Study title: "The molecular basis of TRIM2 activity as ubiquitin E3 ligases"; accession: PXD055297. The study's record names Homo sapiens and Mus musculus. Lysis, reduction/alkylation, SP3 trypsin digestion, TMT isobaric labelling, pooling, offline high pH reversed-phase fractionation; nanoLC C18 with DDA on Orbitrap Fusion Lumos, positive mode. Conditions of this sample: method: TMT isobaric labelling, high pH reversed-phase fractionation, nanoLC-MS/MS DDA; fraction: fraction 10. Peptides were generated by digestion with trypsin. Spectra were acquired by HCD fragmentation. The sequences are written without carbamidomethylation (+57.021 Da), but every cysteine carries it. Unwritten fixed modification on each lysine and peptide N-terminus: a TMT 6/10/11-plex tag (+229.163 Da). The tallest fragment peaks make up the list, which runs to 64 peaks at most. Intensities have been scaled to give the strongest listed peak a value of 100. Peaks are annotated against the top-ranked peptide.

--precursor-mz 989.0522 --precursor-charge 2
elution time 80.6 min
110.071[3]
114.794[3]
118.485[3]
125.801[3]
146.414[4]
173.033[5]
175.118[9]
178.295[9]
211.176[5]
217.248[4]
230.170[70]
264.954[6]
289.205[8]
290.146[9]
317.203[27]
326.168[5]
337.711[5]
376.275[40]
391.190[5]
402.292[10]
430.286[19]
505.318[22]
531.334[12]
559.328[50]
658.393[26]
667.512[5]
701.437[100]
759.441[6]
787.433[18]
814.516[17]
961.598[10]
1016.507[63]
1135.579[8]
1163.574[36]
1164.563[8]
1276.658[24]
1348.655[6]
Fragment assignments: [(376.275, "y1 +K"), (505.318, "y2 +E"), (701.437, "y4 +PV"), (814.516, "y5 +L"), (961.598, "y6 +F"), (317.203, "b1 +S"), (430.286, "b2 +I"), (559.328, "b3 +E"), (658.393, "b4 +V"), (787.433, "b5 +E"), (1016.507, "b7 +ND"), (1163.574, "b8 +F"), (1276.658, "b9 +L"), (289.205, "a1"), (402.292, "a2"), (531.334, "a3"), (759.441, "a5"), (1135.579, "a8"), (326.168, "internal PVE"), (230.170, "intact tag")]
Assignment: SIEVENDFLPVEK
ID confidence: 99%
Mods: only the fixed ones
Calculated monoisotopic mass: 1976.0872 Da
Precursor mass error: +1.3 ppm
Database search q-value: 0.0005
Order taken from the database: N6-D7, P10-V11